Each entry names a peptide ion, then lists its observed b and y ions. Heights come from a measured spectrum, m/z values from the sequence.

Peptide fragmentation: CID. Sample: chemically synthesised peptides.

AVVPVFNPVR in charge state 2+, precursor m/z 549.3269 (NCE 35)
mass 171.113, RelativeIntensity 0.039, annotation b2
mass 175.119, RelativeIntensity 0.018, annotation y1
mass 270.181, RelativeIntensity 0.153, annotation b3
mass 274.187, RelativeIntensity 0.003, annotation y2
mass 316.679, RelativeIntensity 0.003, annotation y5²⁺
mass 366.214, RelativeIntensity 0.001, annotation y6²⁺
mass 367.234, RelativeIntensity 0.007, annotation b4
mass 371.240, RelativeIntensity 0.146, annotation y3
mass 414.740, RelativeIntensity 1.000, annotation y7²⁺
mass 464.274, RelativeIntensity 0.374, annotation y8²⁺
mass 466.302, RelativeIntensity 0.023, annotation b5
mass 485.283, RelativeIntensity 0.034, annotation y4
mass 613.371, RelativeIntensity 0.020, annotation b6
mass 632.352, RelativeIntensity 0.051, annotation y5
mass 727.414, RelativeIntensity 0.051, annotation b7
mass 731.420, RelativeIntensity 0.012, annotation y6
mass 824.466, RelativeIntensity 0.002, annotation b8
mass 828.473, RelativeIntensity 0.729, annotation y7
mass 923.535, RelativeIntensity 0.027, annotation b9
mass 927.541, RelativeIntensity 0.027, annotation y8

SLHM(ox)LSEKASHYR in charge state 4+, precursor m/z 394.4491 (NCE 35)
mass 159.085, RelativeIntensity 0.001, annotation y3³⁺
mass 175.119, RelativeIntensity 0.010, annotation y1
mass 188.096, RelativeIntensity 0.001, annotation y4³⁺
mass 201.123, RelativeIntensity 0.049, annotation b2
mass 238.124, RelativeIntensity 0.008, annotation y3²⁺
mass 243.112, RelativeIntensity 0.004, annotation b4²⁺
mass 254.473, RelativeIntensity 0.010, annotation y6³⁺
mass 281.640, RelativeIntensity 0.003, annotation y4²⁺
mass 297.487, RelativeIntensity 0.006, annotation y7³⁺
mass 299.655, RelativeIntensity 0.008, annotation b5²⁺
mass 314.829, RelativeIntensity 0.007, annotation b8³⁺
mass 317.159, RelativeIntensity 0.023, annotation y5²⁺
mass 326.498, RelativeIntensity 0.017, annotation y8³⁺
mass 338.182, RelativeIntensity 0.066, annotation y2
mass 338.508, RelativeIntensity 0.066, annotation b9³⁺
mass 343.171, RelativeIntensity 0.010, annotation b6²⁺
mass 364.193, RelativeIntensity 0.012, annotation y9³⁺
mass 367.518, RelativeIntensity 0.015, annotation b10³⁺
mass 381.206, RelativeIntensity 0.093, annotation y6²⁺
mass 407.692, RelativeIntensity 0.022, annotation b7²⁺
mass 413.205, RelativeIntensity 0.083, annotation y10³⁺
mass 445.728, RelativeIntensity 0.033, annotation y7²⁺
mass 458.891, RelativeIntensity 1.000, annotation y11³⁺
mass 467.559, RelativeIntensity 0.005, annotation b12³⁺
mass 471.739, RelativeIntensity 0.010, annotation b8²⁺
mass 475.241, RelativeIntensity 0.021, annotation y3
mass 485.218, RelativeIntensity 0.017, annotation b4
mass 489.244, RelativeIntensity 0.044, annotation y8²⁺
mass 496.586, RelativeIntensity 0.055, annotation y12³⁺
mass 545.786, RelativeIntensity 0.024, annotation y9²⁺
mass 550.774, RelativeIntensity 0.004, annotation b10²⁺
mass 562.273, RelativeIntensity 0.024, annotation y4
mass 598.302, RelativeIntensity 0.006, annotation b5
mass 619.303, RelativeIntensity 0.025, annotation y10²⁺
mass 633.310, RelativeIntensity 0.020, annotation y5
mass 685.334, RelativeIntensity 0.003, annotation b6
mass 700.835, RelativeIntensity 0.001, annotation b12²⁺
mass 744.375, RelativeIntensity 0.001, annotation y12²⁺
mass 761.405, RelativeIntensity 0.001, annotation y6
mass 814.376, RelativeIntensity 0.001, annotation b7

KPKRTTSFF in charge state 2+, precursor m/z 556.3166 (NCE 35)
mass 166.086, RelativeIntensity 0.018, annotation y1
mass 226.155, RelativeIntensity 0.107, annotation b2
mass 255.679, RelativeIntensity 0.008, annotation b4²⁺
mass 313.155, RelativeIntensity 0.092, annotation y2
mass 354.250, RelativeIntensity 0.024, annotation b3
mass 400.187, RelativeIntensity 0.151, annotation y3
mass 400.243, RelativeIntensity 0.151, annotation b7²⁺
mass 443.743, RelativeIntensity 0.103, annotation y7²⁺
mass 473.777, RelativeIntensity 1.000, annotation b8²⁺
mass 492.269, RelativeIntensity 0.696, annotation y8²⁺
mass 501.234, RelativeIntensity 0.047, annotation y4
mass 510.351, RelativeIntensity 0.089, annotation b4
mass 602.282, RelativeIntensity 0.004, annotation y5
mass 611.399, RelativeIntensity 0.033, annotation b5
mass 712.446, RelativeIntensity 0.040, annotation b6
mass 758.383, RelativeIntensity 0.098, annotation y6
mass 799.478, RelativeIntensity 0.034, annotation b7
mass 886.478, RelativeIntensity 0.453, annotation y7
mass 946.547, RelativeIntensity 0.091, annotation b8
mass 983.531, RelativeIntensity 0.747, annotation y8

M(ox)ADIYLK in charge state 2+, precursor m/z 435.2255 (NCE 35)
mass 147.113, RelativeIntensity 0.288, annotation y1
mass 219.080, RelativeIntensity 0.262, annotation b2
mass 260.197, RelativeIntensity 0.207, annotation y2
mass 326.189, RelativeIntensity 0.023, annotation y5²⁺
mass 334.107, RelativeIntensity 0.141, annotation b3
mass 423.260, RelativeIntensity 0.323, annotation y3
mass 447.191, RelativeIntensity 0.084, annotation b4
mass 536.344, RelativeIntensity 0.265, annotation y4
mass 610.254, RelativeIntensity 0.117, annotation b5
mass 651.371, RelativeIntensity 1.000, annotation y5
mass 722.408, RelativeIntensity 0.330, annotation y6
mass 723.338, RelativeIntensity 0.372, annotation b6

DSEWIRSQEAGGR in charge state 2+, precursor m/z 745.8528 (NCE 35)
mass 232.140, RelativeIntensity 0.002, annotation y2
mass 289.162, RelativeIntensity 0.009, annotation y3
mass 309.154, RelativeIntensity 0.001, annotation y6²⁺
mass 332.109, RelativeIntensity 0.011, annotation b3
mass 360.199, RelativeIntensity 0.119, annotation y4
mass 394.190, RelativeIntensity 0.001, annotation b6²⁺
mass 430.720, RelativeIntensity 0.009, annotation y8²⁺
mass 437.706, RelativeIntensity 0.001, annotation b7²⁺
mass 487.262, RelativeIntensity 0.013, annotation y9²⁺
mass 489.242, RelativeIntensity 0.017, annotation y5
mass 518.188, RelativeIntensity 0.025, annotation b4
mass 566.257, RelativeIntensity 0.004, annotation b9²⁺
mass 580.302, RelativeIntensity 0.288, annotation y10²⁺
mass 617.300, RelativeIntensity 0.022, annotation y6
mass 630.286, RelativeIntensity 0.006, annotation b11²⁺
mass 631.272, RelativeIntensity 0.013, annotation b5
mass 644.823, RelativeIntensity 0.017, annotation y11²⁺
mass 688.339, RelativeIntensity 1.000, annotation y12²⁺
mass 704.332, RelativeIntensity 0.123, annotation y7
mass 787.373, RelativeIntensity 0.033, annotation b6
mass 860.433, RelativeIntensity 0.004, annotation y8
mass 874.405, RelativeIntensity 0.007, annotation b7
mass 973.517, RelativeIntensity 0.004, annotation y9
mass 1002.464, RelativeIntensity 0.020, annotation b8
mass 1131.506, RelativeIntensity 0.119, annotation b9
mass 1159.597, RelativeIntensity 0.001, annotation y10
mass 1202.544, RelativeIntensity 0.030, annotation b10
mass 1259.565, RelativeIntensity 0.013, annotation b11
mass 1288.639, RelativeIntensity 0.004, annotation y11
mass 1316.587, RelativeIntensity 0.027, annotation b12

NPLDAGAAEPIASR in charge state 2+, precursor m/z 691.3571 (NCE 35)
mass 212.103, RelativeIntensity 0.031, annotation b2
mass 262.151, RelativeIntensity 0.057, annotation y2
mass 325.187, RelativeIntensity 0.124, annotation b3
mass 333.188, RelativeIntensity 0.082, annotation y3
mass 372.206, RelativeIntensity 0.001, annotation y7²⁺
mass 436.235, RelativeIntensity 0.008, annotation y9²⁺
mass 440.214, RelativeIntensity 0.258, annotation b4
mass 446.272, RelativeIntensity 0.016, annotation y4
mass 471.754, RelativeIntensity 0.010, annotation y10²⁺
mass 511.251, RelativeIntensity 0.298, annotation b5
mass 529.267, RelativeIntensity 0.012, annotation y11²⁺
mass 543.325, RelativeIntensity 0.925, annotation y5
mass 568.273, RelativeIntensity 0.138, annotation b6
mass 585.809, RelativeIntensity 0.102, annotation y12²⁺
mass 634.336, RelativeIntensity 0.455, annotation y13²⁺
mass 639.310, RelativeIntensity 0.393, annotation b7
mass 672.367, RelativeIntensity 0.667, annotation y6
mass 710.347, RelativeIntensity 0.291, annotation b8
mass 743.405, RelativeIntensity 0.954, annotation y7
mass 814.442, RelativeIntensity 0.376, annotation y8
mass 839.389, RelativeIntensity 0.472, annotation b9
mass 871.463, RelativeIntensity 1.000, annotation y9
mass 936.442, RelativeIntensity 0.016, annotation b10
mass 942.500, RelativeIntensity 0.529, annotation y10
mass 1049.526, RelativeIntensity 0.064, annotation b11
mass 1057.527, RelativeIntensity 0.650, annotation y11
mass 1120.563, RelativeIntensity 0.062, annotation b12
mass 1170.611, RelativeIntensity 0.070, annotation y12
mass 1207.595, RelativeIntensity 0.028, annotation b13
mass 1267.664, RelativeIntensity 0.002, annotation y13

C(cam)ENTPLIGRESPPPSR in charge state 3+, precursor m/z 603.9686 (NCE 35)
mass 175.119, RelativeIntensity 0.011, annotation y1
mass 180.106, RelativeIntensity 0.002, annotation y3²⁺
mass 262.151, RelativeIntensity 0.052, annotation y2
mass 277.158, RelativeIntensity 0.052, annotation y5²⁺
mass 290.081, RelativeIntensity 0.133, annotation b2
mass 359.204, RelativeIntensity 0.038, annotation y3
mass 385.196, RelativeIntensity 0.018, annotation y7²⁺
mass 404.123, RelativeIntensity 0.079, annotation b3
mass 456.257, RelativeIntensity 0.124, annotation y4
mass 463.246, RelativeIntensity 0.021, annotation y8²⁺
mass 491.757, RelativeIntensity 0.417, annotation y9²⁺
mass 505.171, RelativeIntensity 0.175, annotation b4
mass 548.299, RelativeIntensity 0.103, annotation y10²⁺
mass 553.309, RelativeIntensity 0.144, annotation y5
mass 629.298, RelativeIntensity 0.054, annotation b11²⁺
mass 640.341, RelativeIntensity 0.036, annotation y6
mass 653.367, RelativeIntensity 1.000, annotation y12²⁺
mass 703.891, RelativeIntensity 0.302, annotation y13²⁺
mass 715.308, RelativeIntensity 0.016, annotation b6
mass 760.913, RelativeIntensity 0.976, annotation y14²⁺
mass 769.384, RelativeIntensity 0.034, annotation y7
mass 818.393, RelativeIntensity 0.035, annotation b15²⁺
mass 825.434, RelativeIntensity 0.045, annotation y15²⁺
mass 828.392, RelativeIntensity 0.050, annotation b7
mass 885.413, RelativeIntensity 0.002, annotation b8
mass 925.485, RelativeIntensity 0.008, annotation y8
mass 982.506, RelativeIntensity 0.009, annotation y9
mass 1041.515, RelativeIntensity 0.008, annotation b9
mass 1095.591, RelativeIntensity 0.002, annotation y10
mass 1170.557, RelativeIntensity 0.001, annotation b10
mass 1257.589, RelativeIntensity 0.014, annotation b11

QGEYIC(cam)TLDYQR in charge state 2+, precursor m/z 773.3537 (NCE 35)
mass 303.178, RelativeIntensity 0.038, annotation y2
mass 315.130, RelativeIntensity 0.056, annotation b3
mass 398.203, RelativeIntensity 0.001, annotation y6²⁺
mass 466.241, RelativeIntensity 0.225, annotation y3
mass 478.193, RelativeIntensity 0.053, annotation b4
mass 478.219, RelativeIntensity 0.053, annotation y7²⁺
mass 534.761, RelativeIntensity 0.014, annotation y8²⁺
mass 581.268, RelativeIntensity 0.403, annotation y4
mass 591.277, RelativeIntensity 0.096, annotation b5
mass 616.292, RelativeIntensity 0.040, annotation y9²⁺
mass 680.814, RelativeIntensity 0.016, annotation y10²⁺
mass 694.352, RelativeIntensity 0.172, annotation y5
mass 709.324, RelativeIntensity 0.022, annotation y11²⁺
mass 751.308, RelativeIntensity 0.046, annotation b6
mass 795.400, RelativeIntensity 0.324, annotation y6
mass 852.356, RelativeIntensity 0.018, annotation b7
mass 955.430, RelativeIntensity 1.000, annotation y7
mass 965.440, RelativeIntensity 0.055, annotation b8
mass 1068.514, RelativeIntensity 0.264, annotation y8
mass 1080.467, RelativeIntensity 0.078, annotation b9
mass 1231.578, RelativeIntensity 0.148, annotation y9
mass 1243.530, RelativeIntensity 0.013, annotation b10
mass 1360.620, RelativeIntensity 0.023, annotation y10
mass 1371.589, RelativeIntensity 0.018, annotation b11
mass 1417.642, RelativeIntensity 0.010, annotation y11

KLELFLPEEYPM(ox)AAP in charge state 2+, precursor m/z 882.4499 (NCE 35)
mass 258.145, RelativeIntensity 0.002, annotation y3
mass 371.229, RelativeIntensity 0.005, annotation b3
mass 405.180, RelativeIntensity 0.003, annotation y4
mass 421.263, RelativeIntensity 0.001, annotation b7²⁺
mass 484.313, RelativeIntensity 0.020, annotation b4
mass 502.233, RelativeIntensity 0.054, annotation y5
mass 550.305, RelativeIntensity 0.011, annotation b9²⁺
mass 631.381, RelativeIntensity 0.134, annotation b5
mass 665.296, RelativeIntensity 0.029, annotation y6
mass 680.363, RelativeIntensity 0.012, annotation b11²⁺
mass 744.465, RelativeIntensity 0.453, annotation b6
mass 753.881, RelativeIntensity 0.017, annotation b12²⁺
mass 789.400, RelativeIntensity 0.120, annotation b13²⁺
mass 794.339, RelativeIntensity 0.024, annotation y7
mass 824.918, RelativeIntensity 1.000, annotation b14²⁺
mass 841.518, RelativeIntensity 0.021, annotation b7
mass 923.382, RelativeIntensity 0.007, annotation y8
mass 970.561, RelativeIntensity 0.017, annotation b8
mass 1020.434, RelativeIntensity 0.283, annotation y9
mass 1099.603, RelativeIntensity 0.038, annotation b9
mass 1133.518, RelativeIntensity 0.058, annotation y10
mass 1262.667, RelativeIntensity 0.101, annotation b10
mass 1280.587, RelativeIntensity 0.006, annotation y11
mass 1359.719, RelativeIntensity 0.002, annotation b11
mass 1393.671, RelativeIntensity 0.005, annotation y12
mass 1506.755, RelativeIntensity 0.008, annotation b12
mass 1522.713, RelativeIntensity 0.006, annotation y13
mass 1577.792, RelativeIntensity 0.012, annotation b13
mass 1648.829, RelativeIntensity 0.009, annotation b14

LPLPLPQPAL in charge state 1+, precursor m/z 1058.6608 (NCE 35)
mass 300.192, RelativeIntensity 0.083, annotation y3
mass 324.228, RelativeIntensity 0.028, annotation b3
mass 421.281, RelativeIntensity 0.056, annotation b4
mass 428.250, RelativeIntensity 0.012, annotation y4
mass 525.303, RelativeIntensity 0.882, annotation y5
mass 534.365, RelativeIntensity 0.157, annotation b5
mass 631.418, RelativeIntensity 0.025, annotation b6
mass 638.387, RelativeIntensity 0.053, annotation y6
mass 735.440, RelativeIntensity 1.000, annotation y7
mass 759.476, RelativeIntensity 0.373, annotation b7
mass 848.524, RelativeIntensity 0.212, annotation y8
mass 856.529, RelativeIntensity 0.028, annotation b8
mass 927.566, RelativeIntensity 0.327, annotation b9
mass 945.577, RelativeIntensity 0.120, annotation y9

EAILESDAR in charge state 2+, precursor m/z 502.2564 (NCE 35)
mass 175.119, RelativeIntensity 0.021, annotation y1
mass 201.087, RelativeIntensity 0.111, annotation b2
mass 224.611, RelativeIntensity 0.002, annotation y4²⁺
mass 246.156, RelativeIntensity 0.129, annotation y2
mass 314.171, RelativeIntensity 0.135, annotation b3
mass 345.674, RelativeIntensity 0.104, annotation y6²⁺
mass 361.183, RelativeIntensity 0.103, annotation y3
mass 402.217, RelativeIntensity 0.177, annotation y7²⁺
mass 427.255, RelativeIntensity 0.088, annotation b4
mass 437.735, RelativeIntensity 0.003, annotation y8²⁺
mass 448.215, RelativeIntensity 1.000, annotation y4
mass 556.298, RelativeIntensity 0.079, annotation b5
mass 577.258, RelativeIntensity 0.828, annotation y5
mass 643.330, RelativeIntensity 0.014, annotation b6
mass 690.342, RelativeIntensity 0.657, annotation y6
mass 758.357, RelativeIntensity 0.070, annotation b7
mass 803.426, RelativeIntensity 0.120, annotation y7
mass 829.394, RelativeIntensity 0.010, annotation b8
mass 874.463, RelativeIntensity 0.002, annotation y8

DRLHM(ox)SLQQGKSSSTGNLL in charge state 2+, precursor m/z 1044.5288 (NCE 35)
mass 359.229, RelativeIntensity 0.002, annotation y3
mass 385.219, RelativeIntensity 0.035, annotation b3
mass 416.250, RelativeIntensity 0.007, annotation y4
mass 482.259, RelativeIntensity 0.013, annotation y10²⁺
mass 517.298, RelativeIntensity 0.040, annotation y5
mass 522.278, RelativeIntensity 0.152, annotation b4
mass 546.288, RelativeIntensity 0.001, annotation y11²⁺
mass 563.277, RelativeIntensity 0.004, annotation b9²⁺
mass 591.788, RelativeIntensity 0.006, annotation b10²⁺
mass 604.330, RelativeIntensity 0.038, annotation y6
mass 610.318, RelativeIntensity 0.008, annotation y12²⁺
mass 669.314, RelativeIntensity 0.103, annotation b5
mass 691.362, RelativeIntensity 0.042, annotation y7
mass 699.351, RelativeIntensity 0.017, annotation b12²⁺
mass 710.376, RelativeIntensity 0.019, annotation y14²⁺
mass 756.346, RelativeIntensity 0.044, annotation b6
mass 778.394, RelativeIntensity 0.115, annotation y8
mass 786.383, RelativeIntensity 0.054, annotation b14²⁺
mass 836.907, RelativeIntensity 0.076, annotation b15²⁺
mass 852.423, RelativeIntensity 0.025, annotation y16²⁺
mass 865.418, RelativeIntensity 0.055, annotation b16²⁺
mass 869.430, RelativeIntensity 0.207, annotation b7
mass 906.489, RelativeIntensity 0.091, annotation y9
mass 922.439, RelativeIntensity 0.266, annotation b17²⁺
mass 963.511, RelativeIntensity 0.285, annotation y10
mass 978.981, RelativeIntensity 0.753, annotation b18²⁺
mass 987.015, RelativeIntensity 1.000, annotation y18²⁺
mass 997.488, RelativeIntensity 0.333, annotation b8
mass 1091.569, RelativeIntensity 0.086, annotation y11
mass 1125.547, RelativeIntensity 0.315, annotation b9
mass 1182.568, RelativeIntensity 0.093, annotation b10
mass 1219.628, RelativeIntensity 0.075, annotation y12
mass 1310.663, RelativeIntensity 0.357, annotation b11
mass 1332.712, RelativeIntensity 0.055, annotation y13
mass 1397.695, RelativeIntensity 0.053, annotation b12
mass 1419.744, RelativeIntensity 0.110, annotation y14
mass 1484.727, RelativeIntensity 0.037, annotation b13
mass 1566.779, RelativeIntensity 0.053, annotation y15
mass 1571.760, RelativeIntensity 0.030, annotation b14
mass 1672.807, RelativeIntensity 0.007, annotation b15
mass 1703.838, RelativeIntensity 0.027, annotation y16
mass 1729.829, RelativeIntensity 0.006, annotation b16
mass 1816.922, RelativeIntensity 0.016, annotation y17